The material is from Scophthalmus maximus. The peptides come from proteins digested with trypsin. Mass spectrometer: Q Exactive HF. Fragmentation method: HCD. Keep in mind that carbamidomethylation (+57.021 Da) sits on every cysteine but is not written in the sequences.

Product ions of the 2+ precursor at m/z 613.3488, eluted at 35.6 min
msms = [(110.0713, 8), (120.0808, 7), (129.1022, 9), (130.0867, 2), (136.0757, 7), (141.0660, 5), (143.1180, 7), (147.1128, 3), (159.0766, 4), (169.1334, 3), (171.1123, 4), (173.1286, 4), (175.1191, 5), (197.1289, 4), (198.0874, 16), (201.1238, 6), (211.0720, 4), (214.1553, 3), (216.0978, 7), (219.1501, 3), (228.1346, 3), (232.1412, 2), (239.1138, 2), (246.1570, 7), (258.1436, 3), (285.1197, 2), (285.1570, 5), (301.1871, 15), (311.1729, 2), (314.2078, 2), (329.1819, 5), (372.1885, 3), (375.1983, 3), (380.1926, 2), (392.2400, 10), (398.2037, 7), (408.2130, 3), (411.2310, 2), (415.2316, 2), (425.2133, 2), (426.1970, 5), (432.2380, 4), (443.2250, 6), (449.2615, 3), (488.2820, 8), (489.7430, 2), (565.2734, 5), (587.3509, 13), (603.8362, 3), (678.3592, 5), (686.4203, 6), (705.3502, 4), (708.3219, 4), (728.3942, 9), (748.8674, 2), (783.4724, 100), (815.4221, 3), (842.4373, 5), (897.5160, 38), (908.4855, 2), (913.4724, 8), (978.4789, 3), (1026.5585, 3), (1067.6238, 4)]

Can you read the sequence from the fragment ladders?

The neutral mass is 1224.683 Da for the 2+ precursor at m/z 613.3488.

y ladder as read from the C-terminus, with water plus a proton (19.018) as the base:
y1 175.1191: +156.1013 = R
y2 246.1570: +71.0379 = A
y3 375.1983: +129.0413 = E
y4 488.2820: +113.0837 = L/I
y5 587.3509: +99.0689 = V
y6 686.4203: +99.0694 = V
y7 783.4724: +97.0521 = P
y8 897.5160: +114.0436 = N
y10 1067.6238: +170.1078 = tentatively A + V, or G + L/I, order unknown
From the final y ion to the full peptide (MH+): 158.07 = tentatively A + S, or G + T, order unknown

Stepping through the b ions from the N-terminus, beginning from a proton (1.007):
b2 159.0766: +158.0693 = tentatively A + S, or G + T, order unknown
b3 216.0978: +57.0212 = G
b4 329.1819: +113.0841 = L/I
b5 443.2250: +114.0431 = N

These singly charged ions give only part of the sequence: <gap 158.0693>GLNPVVLEAR. Leu and Ile weigh the same, so both are written L.

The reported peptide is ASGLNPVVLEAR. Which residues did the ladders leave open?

158.0693 = AS (calculated 158.069)
Total: 1224.683 Da calculated, 1224.683 Da from the precursor.

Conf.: confident, 99%
Interpreted peaks:
y1+: 175.1191
y2+: 246.1570
y3+: 375.1983
y4+: 488.2820
y5+: 587.3509
y6+: 686.4203
y7+: 783.4724
y7++: 392.2400
y8+: 897.5160
y8++: 449.2615
y10+: 1067.6238
b2+: 159.0766
b3+: 216.0978
b4+: 329.1819
b5+: 443.2250
b2-H2O+: 141.0660
b3-H2O+: 198.0874
b4-H2O+: 311.1729
b5-H2O+: 425.2133
b5-NH3+: 426.1970
a4+: 301.1871
a5+: 415.2316
internal GL-CO: 143.1180
internal PV-CO: 169.1334
internal GL: 171.1123
internal PV: 197.1289
internal LN: 228.1346
internal SGL: 258.1436
internal GLN: 285.1570
internal SGLN: 372.1885